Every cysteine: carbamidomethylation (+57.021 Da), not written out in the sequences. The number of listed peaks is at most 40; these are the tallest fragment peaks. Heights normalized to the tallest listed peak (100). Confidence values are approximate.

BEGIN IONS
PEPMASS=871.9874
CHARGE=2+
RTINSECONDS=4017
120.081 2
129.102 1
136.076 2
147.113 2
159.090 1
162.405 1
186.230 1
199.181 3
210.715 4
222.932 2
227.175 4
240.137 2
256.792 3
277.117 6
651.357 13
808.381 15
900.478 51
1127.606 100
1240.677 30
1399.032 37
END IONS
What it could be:
- LLFELGGIPERELEK: fairly confident
Mods: none
Molecular formula: C80H131N19O24
Calculated monoisotopic mass: 1741.9614 Da
Error: -0.7 ppm
Bond coverage: 5 of 14
Neutral mass: 1741.960 Da
Order not fixed by the main ion series: F3-E4, G6-I8, P9-E14
Identified fragments:
- 147.113: y1 +K
- 900.478: y7
- 1127.606: y10 +GGI
- 1240.677: y11 +L
- 227.175: b2 +LL
- 129.102: y1-H2O
- 199.181: a2
- 277.117: int(FE)
- 120.081: imm F

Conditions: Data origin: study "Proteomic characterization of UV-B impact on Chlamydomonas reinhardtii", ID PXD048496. The sample derives from Chlamydomonas reinhardtii. Sample conditions: material: cells, membrane-enriched pellet; treatment: control (UV-B blocked); time: 16 h; medium: High Salt Medium. Enzyme used for proteolysis: trypsin. Run on Q Exactive HF.